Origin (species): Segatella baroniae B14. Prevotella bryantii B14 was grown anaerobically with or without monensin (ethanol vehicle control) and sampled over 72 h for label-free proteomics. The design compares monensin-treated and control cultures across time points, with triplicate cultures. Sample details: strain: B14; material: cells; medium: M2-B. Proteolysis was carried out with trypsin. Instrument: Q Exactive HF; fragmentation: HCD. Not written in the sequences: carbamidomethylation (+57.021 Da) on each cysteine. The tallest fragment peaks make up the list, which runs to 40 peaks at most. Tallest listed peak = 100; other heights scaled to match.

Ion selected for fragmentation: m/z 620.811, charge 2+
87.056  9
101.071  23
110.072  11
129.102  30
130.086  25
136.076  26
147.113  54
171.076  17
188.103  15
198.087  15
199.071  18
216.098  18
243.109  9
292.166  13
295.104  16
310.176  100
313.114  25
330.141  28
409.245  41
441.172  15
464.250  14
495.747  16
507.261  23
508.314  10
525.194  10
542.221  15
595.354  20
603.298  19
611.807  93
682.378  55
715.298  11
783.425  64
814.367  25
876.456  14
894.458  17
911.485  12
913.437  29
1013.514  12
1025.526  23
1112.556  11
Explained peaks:
m/z 147.113: y1
m/z 310.176: y2
m/z 409.245: y3
m/z 508.314: y4
m/z 682.378: y6
m/z 783.425: y7
m/z 911.485: y8
m/z 1025.526: y9
m/z 1112.556: y10
m/z 216.098: b2
m/z 330.141: b3
m/z 129.102: y1-H2O
m/z 130.086: y1-NH3
m/z 292.166: y2-H2O
m/z 894.458: y8-NH3
m/z 198.087: b2-H2O
m/z 199.071: b2-NH3
m/z 313.114: b3-NH3
m/z 441.172: b4-NH3
m/z 542.221: b5-NH3
m/z 715.298: b7-H2O
m/z 814.367: b8-H2O
m/z 913.437: b9-H2O
m/z 101.071: a1
m/z 188.103: a2
m/z 611.807: precursor-H2O²⁺
m/z 243.109: NQ internal
m/z 87.056: Imm-N
m/z 136.076: Imm-Y
Peptide: QSNQTSSVVYK
Assignment confidence: firm, 99%
PTMs: none; Elemental formula: C52H85N15O20; Monoisotopic mass: 1239.6095 Da; Matched intensity: 83%; Backbone bonds with an ion: 9 of 10; Precursor neutral mass: 1239.607 Da